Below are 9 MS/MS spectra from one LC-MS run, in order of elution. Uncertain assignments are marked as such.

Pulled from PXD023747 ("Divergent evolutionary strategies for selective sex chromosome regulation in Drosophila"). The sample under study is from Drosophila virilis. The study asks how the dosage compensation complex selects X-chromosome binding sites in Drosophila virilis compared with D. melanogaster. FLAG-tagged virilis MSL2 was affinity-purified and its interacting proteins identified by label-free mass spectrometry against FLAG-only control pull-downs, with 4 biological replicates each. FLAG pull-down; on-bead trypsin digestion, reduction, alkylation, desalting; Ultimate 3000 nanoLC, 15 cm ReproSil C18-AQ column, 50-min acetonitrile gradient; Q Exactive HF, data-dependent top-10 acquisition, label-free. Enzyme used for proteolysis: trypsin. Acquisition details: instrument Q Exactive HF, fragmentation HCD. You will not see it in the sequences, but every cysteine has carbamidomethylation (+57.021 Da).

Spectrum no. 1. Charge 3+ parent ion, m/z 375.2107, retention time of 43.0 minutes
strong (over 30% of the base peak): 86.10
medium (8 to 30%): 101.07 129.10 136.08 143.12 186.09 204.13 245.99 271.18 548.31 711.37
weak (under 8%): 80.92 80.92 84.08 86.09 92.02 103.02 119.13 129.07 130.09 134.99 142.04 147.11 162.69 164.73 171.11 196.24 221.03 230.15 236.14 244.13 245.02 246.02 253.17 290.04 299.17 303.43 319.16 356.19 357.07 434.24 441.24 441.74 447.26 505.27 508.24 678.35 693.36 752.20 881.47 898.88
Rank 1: IGAGIYTKDGK picked at isotope +1, confident
Modified residues: none; Calculated monoisotopic mass: 1121.6081 Da; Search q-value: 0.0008; Species: Drosophila virilis; Neutral mass: 1122.610 Da (M+1 peak); Residues whose order the peaks leave open: none
Peak assignments: {"immonium L/I": 86.10, "y6": 711.37, "a2": 143.12, "y1-18": 129.10, "y2": 204.13, "y5": 548.31, "a4": 271.18, "immonium Y": 136.08, "int GA-28": 101.07, "int GAG": 186.09, "immonium K-17": 84.08, "y3": 319.16, "int GA": 129.07, "y8": 881.47, "y4": 447.26, "int YTKD": 508.24, "b2": 171.11, "y6-18": 693.36, "y6^2": 356.19, "y10^2": 505.27, "y8^2 isotope": 441.74, "b4": 299.17, "y8^2": 441.24, "int TK": 230.15, "int KD": 244.13, "y1-17": 130.09, "y1": 147.11}

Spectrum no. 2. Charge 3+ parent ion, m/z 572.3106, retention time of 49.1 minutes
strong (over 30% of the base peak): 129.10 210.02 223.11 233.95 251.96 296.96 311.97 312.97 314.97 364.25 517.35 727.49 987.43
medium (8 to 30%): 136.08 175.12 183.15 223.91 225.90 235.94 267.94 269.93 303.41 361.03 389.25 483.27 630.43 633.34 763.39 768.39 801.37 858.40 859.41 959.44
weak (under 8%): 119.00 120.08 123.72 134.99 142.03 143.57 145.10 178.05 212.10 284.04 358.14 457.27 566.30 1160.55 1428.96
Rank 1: TAERDIDGEPLKTLR picked at isotope +1, confident
Modified residues: none; Calculated monoisotopic mass: 1712.9057 Da; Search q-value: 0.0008; Species: Drosophila virilis; Neutral mass: 1713.910 Da (M+1 peak); Residues whose order the peaks leave open: T1-D7, T13-L14
Peak assignments: {"y6": 727.49, "y6^2": 364.25, "b9": 987.43, "y4": 517.35, "b8": 858.40, "b7": 801.37, "y1": 175.12, "y3": 389.25, "a9": 959.44, "y5": 630.43, "y8^2": 457.27, "prec-17^3": 566.30, "a2": 145.10}

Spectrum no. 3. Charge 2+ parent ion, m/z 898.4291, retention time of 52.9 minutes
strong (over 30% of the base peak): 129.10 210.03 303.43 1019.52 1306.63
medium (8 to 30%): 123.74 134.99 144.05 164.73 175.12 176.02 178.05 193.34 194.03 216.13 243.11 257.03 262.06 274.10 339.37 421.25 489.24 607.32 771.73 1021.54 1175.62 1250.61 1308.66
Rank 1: SADSKGTEPLSDADFVR picked at isotope +1, fairly confident
Modified residues: none; Calculated monoisotopic mass: 1793.8432 Da; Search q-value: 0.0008; Species: Drosophila virilis; Neutral mass: 1794.844 Da (M+1 peak); Residues whose order the peaks leave open: S1-D3, S4-K5, G6-E8, P9-D12, A13-D14, F15-V16
Peak assignments: {"y12": 1306.63, "y9": 1019.52, "y5": 607.32, "y1": 175.12, "b3": 274.10, "b5": 489.24, "y3": 421.25}

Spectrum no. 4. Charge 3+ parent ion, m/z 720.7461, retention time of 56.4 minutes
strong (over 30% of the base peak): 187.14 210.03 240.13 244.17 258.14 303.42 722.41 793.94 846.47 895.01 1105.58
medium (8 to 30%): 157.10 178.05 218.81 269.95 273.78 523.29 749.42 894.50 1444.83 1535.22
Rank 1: GVTLSGTVPIKSTAPSSSITVR picked at isotope +2, fairly confident
Modified residues: none; Calculated monoisotopic mass: 2157.2005 Da; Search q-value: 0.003; Species: Drosophila virilis; Neutral mass: 2159.216 Da (M+2 peak); Residues whose order the peaks leave open: G1-V2, S5-V8, P9-K11, S12-A14, S16-R22
Peak assignments: {"y8": 846.47, "y14^2": 722.41, "y18^2 isotope": 895.01, "b3-18": 240.13, "b3": 258.14, "y11": 1105.58, "y7": 749.42, "y18^2": 894.50, "b2": 157.10}

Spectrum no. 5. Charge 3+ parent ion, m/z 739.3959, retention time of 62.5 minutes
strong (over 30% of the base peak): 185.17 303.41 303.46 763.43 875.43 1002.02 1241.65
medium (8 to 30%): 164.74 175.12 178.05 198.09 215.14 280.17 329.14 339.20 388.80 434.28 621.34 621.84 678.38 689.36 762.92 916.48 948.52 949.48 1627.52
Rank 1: IVNGPQILDKYVGESEANIR picked at isotope +1, fairly confident
Modified residues: none; Calculated monoisotopic mass: 2214.1644 Da; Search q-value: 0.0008; Species: Drosophila virilis; Neutral mass: 2215.166 Da (M+1 peak); Residues whose order the peaks leave open: I1-V2, N3-G4, P5-V12, G13-E14, S15-I19
Peak assignments: {"y8": 875.43, "a2": 185.17, "y18^2": 1002.02, "int PQI": 339.20, "y6": 689.36, "y16^2": 916.48, "y1": 175.12}

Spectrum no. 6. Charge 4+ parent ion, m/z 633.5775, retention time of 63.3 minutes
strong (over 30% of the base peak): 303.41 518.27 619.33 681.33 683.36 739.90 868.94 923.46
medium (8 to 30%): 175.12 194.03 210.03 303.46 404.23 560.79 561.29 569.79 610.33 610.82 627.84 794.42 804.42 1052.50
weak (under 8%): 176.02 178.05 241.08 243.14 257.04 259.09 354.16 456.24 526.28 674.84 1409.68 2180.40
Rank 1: RGKDVVHQMSVQLEELYNGATR picked at isotope +1, confident
Modified residues: none; Calculated monoisotopic mass: 2529.2758 Da; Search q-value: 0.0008; Species: Drosophila virilis; Neutral mass: 2530.281 Da (M+1 peak); Residues whose order the peaks leave open: R1-M9, G19-T21
Peak assignments: {"y6": 681.33, "b12^2": 683.36, "y5": 518.27, "y8": 923.46, "b15^2": 868.94, "b11^2": 619.33, "b13^2": 739.90, "b10^2": 569.79, "y7": 794.42, "y4": 404.23, "b14^2": 804.42, "b10-18^2 isotope": 561.29, "y1": 175.12, "b10-18^2": 560.79, "y9": 1052.50, "b11-18^2": 610.33, "int LE": 243.14, "b9^2": 526.28, "int EE": 259.09, "b12-17^2": 674.84, "int EE-18": 241.08}

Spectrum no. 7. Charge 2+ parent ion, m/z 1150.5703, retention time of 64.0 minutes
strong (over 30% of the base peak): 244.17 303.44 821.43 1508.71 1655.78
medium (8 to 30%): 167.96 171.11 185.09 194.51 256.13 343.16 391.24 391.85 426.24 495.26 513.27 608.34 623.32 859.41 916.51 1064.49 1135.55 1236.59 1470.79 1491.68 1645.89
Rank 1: AVATTSIFGNTTANEPTTMFPK picked at isotope +1, fairly confident
Modified residues: none; Calculated monoisotopic mass: 2298.1202 Da; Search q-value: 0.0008; Species: Drosophila virilis; Neutral mass: 2299.126 Da (M+1 peak); Residues whose order the peaks leave open: A1-V2, A3-I7, G9-T11, A13-E15, P16-T17, T18-M19, P21-K22
Peak assignments: {"y7": 821.43, "y15": 1655.78, "y2": 244.17, "y14": 1508.71, "y11": 1236.59, "y10": 1135.55, "b6-18": 513.27, "y14-17": 1491.68, "y5": 623.32, "y3": 391.24, "b2": 171.11, "b5-18": 426.24}

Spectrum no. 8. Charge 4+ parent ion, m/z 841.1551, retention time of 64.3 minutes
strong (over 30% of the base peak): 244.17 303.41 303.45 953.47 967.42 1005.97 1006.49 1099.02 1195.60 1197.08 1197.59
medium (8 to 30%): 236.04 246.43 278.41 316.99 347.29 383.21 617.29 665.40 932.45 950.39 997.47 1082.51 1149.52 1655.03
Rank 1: YAFNDENLPVWFEQDEAEHMTKPQPVPK picked at isotope +2, tentative
Neutral mass: 3360.591 Da (M+2 peak)
Peak assignments: {"y18^2": 1099.02, "y2": 244.17, "y20^2": 1197.08, "b8": 967.42, "y17^2": 1005.97, "y16^2": 932.45, "b8-17": 950.39, "y6": 665.40, "int PVW": 383.21, "y17-17^2": 997.47}

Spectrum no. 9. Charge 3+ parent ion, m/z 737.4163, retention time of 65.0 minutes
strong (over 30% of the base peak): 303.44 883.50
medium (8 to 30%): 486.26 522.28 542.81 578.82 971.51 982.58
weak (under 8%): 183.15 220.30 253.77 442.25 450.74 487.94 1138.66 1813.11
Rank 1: QQRNPYLALAAVPLEQQLR picked at isotope +2, fairly confident
Modified residues: none; Calculated monoisotopic mass: 2207.2175 Da; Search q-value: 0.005; Species: Drosophila virilis; Neutral mass: 2209.227 Da (M+2 peak); Residues whose order the peaks leave open: Q1-L7, L9-A11, P13-R19
Peak assignments: {"y7": 883.50, "b8^2": 486.26, "y8": 982.58, "b8": 971.51, "y7^2": 442.25, "b7^2": 450.74}